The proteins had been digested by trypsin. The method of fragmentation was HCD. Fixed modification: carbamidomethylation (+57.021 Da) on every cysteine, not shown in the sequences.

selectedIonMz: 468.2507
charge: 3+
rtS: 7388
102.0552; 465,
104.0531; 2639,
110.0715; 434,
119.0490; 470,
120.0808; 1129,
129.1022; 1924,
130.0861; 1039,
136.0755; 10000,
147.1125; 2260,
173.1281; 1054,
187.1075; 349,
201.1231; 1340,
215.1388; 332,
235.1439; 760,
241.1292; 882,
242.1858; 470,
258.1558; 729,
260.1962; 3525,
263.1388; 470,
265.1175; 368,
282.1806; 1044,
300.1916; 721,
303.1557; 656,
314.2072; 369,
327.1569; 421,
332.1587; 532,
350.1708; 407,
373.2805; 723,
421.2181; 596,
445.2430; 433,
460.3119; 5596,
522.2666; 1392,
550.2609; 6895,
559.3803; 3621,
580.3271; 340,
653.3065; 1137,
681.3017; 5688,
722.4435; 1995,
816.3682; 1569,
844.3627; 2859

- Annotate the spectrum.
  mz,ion
147.11,y1
260.20,y2
373.28,y3
460.31,y4
559.38,y5
722.44,y6
258.16,b2
421.22,b3
550.26,b4
681.30,b5
844.36,b6
129.10,y1-H2O
130.09,y1-NH3
242.19,y2-H2O
241.13,b2-NH3
522.27,a4
653.31,a5
816.37,a6
173.13,int. SI-CO
187.11,int. VS
201.12,int. SI
235.14,int. YV-CO
263.14,int. YV
282.18,int. VSI-H2O
300.19,int. VSI
314.21,int. SIL
332.16,int. YVS-H2O
350.17,int. YVS
102.06,immonium E
104.05,immonium M
136.08,immonium Y

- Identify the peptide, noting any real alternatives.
  TRYEMYVSILK - 0.99

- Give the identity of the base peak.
  m/z 136.0755 is labelled immonium Y, which refers to the immonium ion of tyrosine.

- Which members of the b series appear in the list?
  b2, b3, b4, b5 and b6.

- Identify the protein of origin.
  PH and SEC7 domain-containing protein 3 (PSD3, Q9NYI0), residues 979 to 989.